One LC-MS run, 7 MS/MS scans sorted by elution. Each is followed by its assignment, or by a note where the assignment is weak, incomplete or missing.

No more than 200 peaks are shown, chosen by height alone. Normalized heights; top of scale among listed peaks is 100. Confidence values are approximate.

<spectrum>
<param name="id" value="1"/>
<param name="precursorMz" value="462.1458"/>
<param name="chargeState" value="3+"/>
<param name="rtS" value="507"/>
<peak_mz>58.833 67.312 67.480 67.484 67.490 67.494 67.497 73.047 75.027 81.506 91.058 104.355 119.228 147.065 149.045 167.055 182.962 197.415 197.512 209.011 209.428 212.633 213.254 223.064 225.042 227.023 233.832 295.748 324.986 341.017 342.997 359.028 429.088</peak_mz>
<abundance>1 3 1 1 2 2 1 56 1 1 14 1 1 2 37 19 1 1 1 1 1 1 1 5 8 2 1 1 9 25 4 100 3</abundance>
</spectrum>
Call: unknown
Neutral mass: 1383.416 Da

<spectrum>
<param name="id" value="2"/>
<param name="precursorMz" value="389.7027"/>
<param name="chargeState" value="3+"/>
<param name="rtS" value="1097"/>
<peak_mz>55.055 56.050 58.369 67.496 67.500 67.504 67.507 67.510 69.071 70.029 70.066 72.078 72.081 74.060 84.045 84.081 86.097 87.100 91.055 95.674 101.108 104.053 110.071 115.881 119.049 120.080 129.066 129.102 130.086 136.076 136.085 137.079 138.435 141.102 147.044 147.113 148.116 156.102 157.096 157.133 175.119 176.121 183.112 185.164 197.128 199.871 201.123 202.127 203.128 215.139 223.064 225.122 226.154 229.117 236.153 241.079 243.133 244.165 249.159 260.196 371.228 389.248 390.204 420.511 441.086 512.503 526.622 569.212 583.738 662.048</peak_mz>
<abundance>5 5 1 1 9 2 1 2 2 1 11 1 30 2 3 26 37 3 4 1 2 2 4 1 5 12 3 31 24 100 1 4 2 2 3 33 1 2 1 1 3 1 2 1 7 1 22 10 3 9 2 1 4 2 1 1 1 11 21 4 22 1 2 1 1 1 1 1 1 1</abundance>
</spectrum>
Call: unassigned
Neutral mass: 1166.086 Da

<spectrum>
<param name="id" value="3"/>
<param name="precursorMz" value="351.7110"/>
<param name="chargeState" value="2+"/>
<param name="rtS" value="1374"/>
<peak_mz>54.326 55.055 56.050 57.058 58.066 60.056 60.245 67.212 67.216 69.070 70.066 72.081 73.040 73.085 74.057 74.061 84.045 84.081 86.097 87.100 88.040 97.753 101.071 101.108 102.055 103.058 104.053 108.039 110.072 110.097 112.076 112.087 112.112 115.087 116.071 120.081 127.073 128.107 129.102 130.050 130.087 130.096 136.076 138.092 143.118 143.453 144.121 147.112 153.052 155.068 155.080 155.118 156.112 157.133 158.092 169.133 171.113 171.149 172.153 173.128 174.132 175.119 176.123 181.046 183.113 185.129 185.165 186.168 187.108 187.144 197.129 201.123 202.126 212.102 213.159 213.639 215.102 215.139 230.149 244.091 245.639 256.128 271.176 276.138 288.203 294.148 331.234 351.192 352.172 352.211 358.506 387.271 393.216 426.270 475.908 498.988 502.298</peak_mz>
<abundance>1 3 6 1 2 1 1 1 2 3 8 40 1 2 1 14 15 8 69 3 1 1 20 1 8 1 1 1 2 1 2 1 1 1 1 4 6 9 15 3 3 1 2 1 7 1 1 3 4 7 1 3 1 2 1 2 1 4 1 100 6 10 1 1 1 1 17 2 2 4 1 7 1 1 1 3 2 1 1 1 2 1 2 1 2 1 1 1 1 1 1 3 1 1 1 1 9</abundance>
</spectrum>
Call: none found
Neutral mass: 701.407 Da

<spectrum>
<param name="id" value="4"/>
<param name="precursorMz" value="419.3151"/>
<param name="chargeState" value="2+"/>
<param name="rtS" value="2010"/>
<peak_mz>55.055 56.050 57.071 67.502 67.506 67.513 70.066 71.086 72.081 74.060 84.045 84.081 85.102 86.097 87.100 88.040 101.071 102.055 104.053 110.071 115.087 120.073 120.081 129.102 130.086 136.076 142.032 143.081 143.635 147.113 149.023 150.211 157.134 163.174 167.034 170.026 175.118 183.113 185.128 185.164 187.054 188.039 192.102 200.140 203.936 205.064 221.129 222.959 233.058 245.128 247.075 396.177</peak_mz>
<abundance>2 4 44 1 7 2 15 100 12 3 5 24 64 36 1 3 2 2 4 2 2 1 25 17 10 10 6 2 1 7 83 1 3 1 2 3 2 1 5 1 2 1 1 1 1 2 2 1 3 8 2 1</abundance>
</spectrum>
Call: unidentified
Neutral mass: 836.616 Da

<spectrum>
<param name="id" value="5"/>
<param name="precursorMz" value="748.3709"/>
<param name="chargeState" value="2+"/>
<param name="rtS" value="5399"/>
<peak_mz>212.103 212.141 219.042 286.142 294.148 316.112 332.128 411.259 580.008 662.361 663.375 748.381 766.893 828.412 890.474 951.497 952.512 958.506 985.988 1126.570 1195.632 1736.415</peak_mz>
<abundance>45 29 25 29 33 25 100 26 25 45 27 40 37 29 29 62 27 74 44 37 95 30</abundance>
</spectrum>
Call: no peptide assigned
Neutral mass: 1494.727 Da

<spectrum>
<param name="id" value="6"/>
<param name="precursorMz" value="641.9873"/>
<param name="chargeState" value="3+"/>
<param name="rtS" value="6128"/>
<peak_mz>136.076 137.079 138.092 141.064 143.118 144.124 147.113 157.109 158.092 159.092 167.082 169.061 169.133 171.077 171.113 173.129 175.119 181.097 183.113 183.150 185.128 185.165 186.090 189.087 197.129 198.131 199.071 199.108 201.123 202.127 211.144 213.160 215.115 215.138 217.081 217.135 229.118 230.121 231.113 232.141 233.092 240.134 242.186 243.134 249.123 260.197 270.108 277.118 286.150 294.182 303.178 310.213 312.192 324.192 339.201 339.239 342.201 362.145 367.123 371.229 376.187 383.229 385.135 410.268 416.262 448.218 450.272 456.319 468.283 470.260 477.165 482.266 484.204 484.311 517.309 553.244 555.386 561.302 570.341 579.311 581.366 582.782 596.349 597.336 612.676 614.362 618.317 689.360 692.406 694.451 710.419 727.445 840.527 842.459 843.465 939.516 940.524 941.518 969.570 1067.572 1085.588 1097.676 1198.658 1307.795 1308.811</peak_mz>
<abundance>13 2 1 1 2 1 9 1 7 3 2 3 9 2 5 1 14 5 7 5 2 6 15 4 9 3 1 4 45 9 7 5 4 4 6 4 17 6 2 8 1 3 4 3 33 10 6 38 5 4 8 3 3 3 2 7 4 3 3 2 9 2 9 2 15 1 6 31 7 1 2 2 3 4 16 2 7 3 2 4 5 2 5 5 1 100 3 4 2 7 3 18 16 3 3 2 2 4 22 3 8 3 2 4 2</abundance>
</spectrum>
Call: unknown
Neutral mass: 1922.940 Da

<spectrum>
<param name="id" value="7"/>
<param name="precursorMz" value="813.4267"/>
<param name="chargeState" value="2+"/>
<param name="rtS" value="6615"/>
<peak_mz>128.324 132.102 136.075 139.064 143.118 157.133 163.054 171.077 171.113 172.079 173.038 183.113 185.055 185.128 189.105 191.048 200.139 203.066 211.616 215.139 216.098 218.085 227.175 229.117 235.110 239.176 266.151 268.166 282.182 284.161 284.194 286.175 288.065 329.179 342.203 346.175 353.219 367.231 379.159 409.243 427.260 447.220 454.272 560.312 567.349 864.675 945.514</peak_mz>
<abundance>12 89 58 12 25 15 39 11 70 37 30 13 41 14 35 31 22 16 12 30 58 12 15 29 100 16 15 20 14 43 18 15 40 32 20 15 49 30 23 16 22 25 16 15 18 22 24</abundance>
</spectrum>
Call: VALTSLYTNLLDSCI - fair, 75%; alternatively something else - speculative, 25%
Neutral mass: 1624.839 Da
Peak assignments: 235.110 [y2+] | 132.102 [y1+] | 171.113 [b2+] | 136.075 [imm Y] | 367.231 [b4-H2O+] | 143.118 [a2+] | 945.514 [b9-H2O+] | 379.159 [int(YTN)] | 342.203 [int(LLD)] | 268.166 [int(ALT-H2O)] | 567.349 [b6-H2O+] | 284.194 [b3+] | 454.272 [b5-H2O+] | 286.175 [int(ALT)]

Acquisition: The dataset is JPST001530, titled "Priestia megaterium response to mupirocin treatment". In terms of species, the sample is from Priestia megaterium NBRC 15308 = ATCC 14581. The study examines the expression of two isoleucyl-tRNA synthetase genes (ileS1, constitutive; ileS2, stress-induced and conferring mupirocin resistance) in Priestia megaterium. Cells were grown under control conditions and with mupirocin, and their proteomes were analysed. Proteomic analysis of Priestia megaterium cells on a Q Exactive mass spectrometer. Recorded for this sample: strain: NBRC 15308 (ATCC 14581). Cleaved with trypsin. MS/MS acquired on Q Exactive.